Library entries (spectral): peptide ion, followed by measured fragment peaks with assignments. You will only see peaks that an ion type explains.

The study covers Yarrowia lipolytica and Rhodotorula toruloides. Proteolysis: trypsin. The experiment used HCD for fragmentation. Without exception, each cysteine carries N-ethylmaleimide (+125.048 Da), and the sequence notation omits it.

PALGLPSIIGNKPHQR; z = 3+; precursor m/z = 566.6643
productMz: 110.070 | height: 470 | ion: immonium H;
productMz: 141.101 | height: 368 | ion: a(2);
productMz: 169.096 | height: 494 | ion: b(2);
productMz: 175.118 | height: 340 | ion: y(1);
productMz: 242.148 | height: 174 | ion: int(ALG);
productMz: 282.179 | height: 218 | ion: b(3);
productMz: 339.203 | height: 312 | ion: b(4);
productMz: 355.196 | height: 207 | ion: int(GLPS);
productMz: 537.287 | height: 359 | ion: y(4);
productMz: 623.855 | height: 956 | ion: y(11)(2+);
productMz: 680.388 | height: 195 | ion: y(12)(2+);
productMz: 708.904 | height: 777 | ion: y(13)(2+);
productMz: 765.448 | height: 1000 | ion: y(14)(2+);
productMz: 800.964 | height: 705 | ion: y(15)(2+);
productMz: 836.448 | height: 354 | ion: y(7);
productMz: 949.540 | height: 288 | ion: y(8);
productMz: 1246.703 | height: 181 | ion: y(11)
Est. probability: 0.99

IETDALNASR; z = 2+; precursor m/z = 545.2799
productMz: 175.119 | height: 26 | ion: y(1);
productMz: 186.087 | height: 14 | ion: int(NA);
productMz: 215.139 | height: 394 | ion: a(2);
productMz: 217.081 | height: 27 | ion: int(TD);
productMz: 243.134 | height: 358 | ion: b(2);
productMz: 262.151 | height: 23 | ion: y(2);
productMz: 288.119 | height: 34 | ion: int(TDA);
productMz: 333.188 | height: 49 | ion: y(3);
productMz: 344.182 | height: 28 | ion: b(3);
productMz: 415.216 | height: 29 | ion: y(8)-H2O(2+);
productMz: 417.164 | height: 17 | ion: int(ETDA);
productMz: 424.218 | height: 24 | ion: y(8)(2+);
productMz: 430.209 | height: 20 | ion: y(4)-NH3;
productMz: 447.233 | height: 143 | ion: y(4);
productMz: 459.207 | height: 17 | ion: b(4);
productMz: 479.735 | height: 17 | ion: y(9)-H2O(2+);
productMz: 512.237 | height: 18 | ion: b(5)-H2O;
productMz: 530.248 | height: 23 | ion: b(5);
productMz: 536.276 | height: 158 | ion: prec-H2O(2+);
productMz: 560.317 | height: 148 | ion: y(5);
productMz: 631.354 | height: 214 | ion: y(6);
productMz: 746.381 | height: 220 | ion: y(7);
productMz: 829.417 | height: 28 | ion: y(8)-H2O;
productMz: 830.401 | height: 18 | ion: y(8)-NH3;
productMz: 847.429 | height: 1000 | ion: y(8);
productMz: 958.462 | height: 77 | ion: y(9)-H2O;
productMz: 976.472 | height: 260 | ion: y(9)
Est. probability: 0.99

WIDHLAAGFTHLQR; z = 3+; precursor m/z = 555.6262
productMz: 110.071 | height: 271 | ion: immonium H;
productMz: 120.080 | height: 329 | ion: immonium F;
productMz: 159.091 | height: 191 | ion: immonium W;
productMz: 175.118 | height: 122 | ion: y(1);
productMz: 200.102 | height: 49 | ion: int(AAG);
productMz: 201.122 | height: 98 | ion: int(ID-CO);
productMz: 223.155 | height: 37 | ion: int(HL-CO);
productMz: 225.097 | height: 94 | ion: int(DH-CO);
productMz: 229.118 | height: 76 | ion: int(ID);
productMz: 251.149 | height: 60 | ion: int(HL);
productMz: 253.092 | height: 154 | ion: int(DH);
productMz: 272.175 | height: 386 | ion: a(2);
productMz: 277.163 | height: 214 | ion: y(4)(2+);
productMz: 300.169 | height: 63 | ion: b(2);
productMz: 303.178 | height: 81 | ion: y(2);
productMz: 327.687 | height: 179 | ion: y(5)(2+);
productMz: 366.177 | height: 130 | ion: int(IDH);
productMz: 401.223 | height: 36 | ion: y(6)(2+);
productMz: 416.261 | height: 234 | ion: y(3);
productMz: 417.563 | height: 98 | ion: y(11)(3+);
productMz: 429.733 | height: 98 | ion: y(7)(2+);
productMz: 455.906 | height: 228 | ion: y(12)(3+);
productMz: 465.250 | height: 72 | ion: y(8)(2+);
productMz: 493.601 | height: 147 | ion: y(13)(3+);
productMz: 500.772 | height: 205 | ion: y(9)(2+);
productMz: 549.622 | height: 131 | ion: prec-H2O(3+);
productMz: 549.952 | height: 1000 | ion: prec-NH3(3+);
productMz: 552.258 | height: 62 | ion: b(4);
productMz: 553.320 | height: 279 | ion: y(4);
productMz: 557.310 | height: 132 | ion: y(10)(2+);
productMz: 625.308 | height: 47 | ion: b(11)(2+);
productMz: 625.841 | height: 158 | ion: y(11)(2+);
productMz: 637.345 | height: 52 | ion: y(5)-NH3;
productMz: 654.367 | height: 214 | ion: y(5);
productMz: 665.340 | height: 68 | ion: b(5);
productMz: 674.346 | height: 67 | ion: y(12)-H2O(2+);
productMz: 683.354 | height: 704 | ion: y(12)(2+);
productMz: 736.380 | height: 37 | ion: b(6);
productMz: 739.898 | height: 181 | ion: y(13)(2+);
productMz: 801.437 | height: 67 | ion: y(6);
productMz: 807.420 | height: 60 | ion: b(7);
productMz: 858.454 | height: 161 | ion: y(7);
productMz: 864.437 | height: 120 | ion: b(8);
productMz: 929.498 | height: 178 | ion: y(8);
productMz: 983.508 | height: 52 | ion: y(9)-NH3;
productMz: 1000.530 | height: 272 | ion: y(9);
productMz: 1011.506 | height: 87 | ion: b(9);
productMz: 1094.550 | height: 48 | ion: b(10)-H2O;
productMz: 1112.552 | height: 60 | ion: b(10);
productMz: 1113.618 | height: 132 | ion: y(10)
Est. probability: 0.99